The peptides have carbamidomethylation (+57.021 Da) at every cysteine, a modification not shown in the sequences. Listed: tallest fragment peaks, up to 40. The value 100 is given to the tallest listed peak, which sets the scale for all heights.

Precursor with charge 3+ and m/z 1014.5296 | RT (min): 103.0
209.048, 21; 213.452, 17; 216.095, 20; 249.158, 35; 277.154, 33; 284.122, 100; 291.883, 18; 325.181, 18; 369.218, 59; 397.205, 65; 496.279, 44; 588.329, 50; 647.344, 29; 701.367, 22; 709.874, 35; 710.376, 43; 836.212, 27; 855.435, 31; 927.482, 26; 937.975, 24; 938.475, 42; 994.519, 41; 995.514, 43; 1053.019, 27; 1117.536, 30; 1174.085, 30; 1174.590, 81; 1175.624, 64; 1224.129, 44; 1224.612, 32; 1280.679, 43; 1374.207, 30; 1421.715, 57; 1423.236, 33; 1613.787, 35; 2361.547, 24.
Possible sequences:
1) AKPADLVIMDILMPDQDGLESIMTLRR | 0.90
Mods: none
Elemental formula: C131H225N35O41S3
Cleavages seen: 7 of 26
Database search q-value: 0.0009
Matched peaks:
209.048, 21 n/a; 213.452, 17 n/a; 216.095, 20 n/a; 249.158, 35 n/a; 277.154, 33 n/a; 284.122, 100 internal PAD; 291.883, 18 n/a; 325.181, 18 n/a; 369.218, 59 n/a; 397.205, 65 internal PADL; 496.279, 44 n/a; 588.329, 50 y10++; 647.344, 29 n/a; 701.367, 22 y12-NH3++; 709.874, 35 y12++; 710.376, 43 y12++ M+1; 836.212, 27 n/a; 855.435, 31 n/a; 927.482, 26 n/a; 937.975, 24 y16++; 938.475, 42 y16++ M+1; 994.519, 41 y17++; 995.514, 43 n/a; 1053.019, 27 n/a; 1117.536, 30 y19++; 1174.085, 30 y20++; 1174.590, 81 b22-H2O++; 1175.624, 64 n/a; 1224.129, 44 n/a; 1224.612, 32 n/a; 1280.679, 43 n/a; 1374.207, 30 n/a; 1421.715, 57 y25++; 1423.236, 33 n/a; 1613.787, 35 y14-NH3+; 2361.547, 24 n/a.

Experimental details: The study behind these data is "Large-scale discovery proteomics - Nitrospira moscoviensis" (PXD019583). The sample was sourced from Nitrospira moscoviensis. Sample conditions: run type: fraction series; strain: M-1; genome: NZ_CP011801.1; material: cells; medium: NOB mineral salts medium with nitrite; setting: membrane bioreactor, steady state; extract: soluble protein fraction, high pH reversed-phase fractionated; fraction: high pH fraction 7. Proteins were digested with trypsin. The instrument used was Q Exactive.